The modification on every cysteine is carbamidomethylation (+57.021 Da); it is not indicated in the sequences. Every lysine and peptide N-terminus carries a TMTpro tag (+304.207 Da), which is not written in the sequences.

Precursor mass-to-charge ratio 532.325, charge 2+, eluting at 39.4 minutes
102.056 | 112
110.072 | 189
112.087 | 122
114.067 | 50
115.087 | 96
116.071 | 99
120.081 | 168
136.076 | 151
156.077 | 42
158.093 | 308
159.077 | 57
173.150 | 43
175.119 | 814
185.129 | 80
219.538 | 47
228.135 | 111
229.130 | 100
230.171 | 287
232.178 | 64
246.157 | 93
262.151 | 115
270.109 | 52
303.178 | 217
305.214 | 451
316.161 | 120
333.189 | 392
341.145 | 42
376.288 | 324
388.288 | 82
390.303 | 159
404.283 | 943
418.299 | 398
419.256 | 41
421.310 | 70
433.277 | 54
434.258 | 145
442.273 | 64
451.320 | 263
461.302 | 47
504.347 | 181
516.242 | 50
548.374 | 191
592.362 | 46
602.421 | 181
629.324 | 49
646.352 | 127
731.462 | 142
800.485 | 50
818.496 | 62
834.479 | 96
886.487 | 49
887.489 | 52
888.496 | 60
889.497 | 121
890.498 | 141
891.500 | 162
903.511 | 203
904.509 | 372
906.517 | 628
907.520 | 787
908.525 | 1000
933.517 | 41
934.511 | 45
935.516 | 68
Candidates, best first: {"ILAESAR": 0.45, "LLAESAR": 0.45}
Matched peaks (best match): 102.056 (imm. E), 112.087 (imm. R-NH3), 158.093 (y1-NH3), 175.119 (y1), 229.130 (y2-NH3), 246.157 (y2), 305.214 (tag ion), 316.161 (y3-NH3), 333.189 (y3), 390.303 (a1), 418.299 (b1), 516.242 (y5-NH3), 602.421 (b3), 629.324 (y6-NH3), 646.352 (y6), 731.462 (b4), 800.485 (b5-H2O), 818.496 (b5)

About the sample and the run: Sample: Arabidopsis thaliana. Sample details: material: seedlings; medium: MS solid medium. Peptides were produced with trypsin as the protease. For these measurements the instrument was Q Exactive HF and fragmentation was done by HCD.